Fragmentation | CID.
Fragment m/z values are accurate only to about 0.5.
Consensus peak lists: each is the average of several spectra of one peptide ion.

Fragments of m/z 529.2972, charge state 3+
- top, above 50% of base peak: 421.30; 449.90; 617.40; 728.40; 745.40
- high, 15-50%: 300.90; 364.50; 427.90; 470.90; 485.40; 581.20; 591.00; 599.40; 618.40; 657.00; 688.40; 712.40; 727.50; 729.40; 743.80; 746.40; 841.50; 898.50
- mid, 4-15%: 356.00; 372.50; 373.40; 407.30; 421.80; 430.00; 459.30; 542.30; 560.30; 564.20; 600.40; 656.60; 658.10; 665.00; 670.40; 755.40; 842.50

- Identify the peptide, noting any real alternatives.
  LM[+15.9949]LPAWLGAGTALQK
Assignment confidence: secure, 99%

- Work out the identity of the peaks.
  373.40 -> y8^2, 421.30 -> b7^2, 430.00 -> y9^2, 449.90 -> b8^2, 459.30 -> y4, 485.40 -> b9^2, 542.30 -> b5, 560.30 -> y5, 591.00 -> b12-H2O^2, 599.40 -> y6-H2O, 600.40 -> y6-H2O M+1, 617.40 -> y6, 618.40 -> y6 M+1, 656.60 -> b13^2, 670.40 -> y7-H2O, 688.40 -> y7, 728.40 -> b6, 729.40 -> b6 M+1, 745.40 -> y8, 746.40 -> y8 M+1, 841.50 -> b7, 842.50 -> b7 M+1, 898.50 -> b8

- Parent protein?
  Phosphoenolpyruvate carboxylase (ppc, P00864), residues 726 to 740.

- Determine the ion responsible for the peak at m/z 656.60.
  The peak at m/z 656.60 is b13^2: the first 13 residues (LMLPAWLGAGTAL), charge 2+.

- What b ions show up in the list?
  b5, b6, b7, b8, b9 and b13.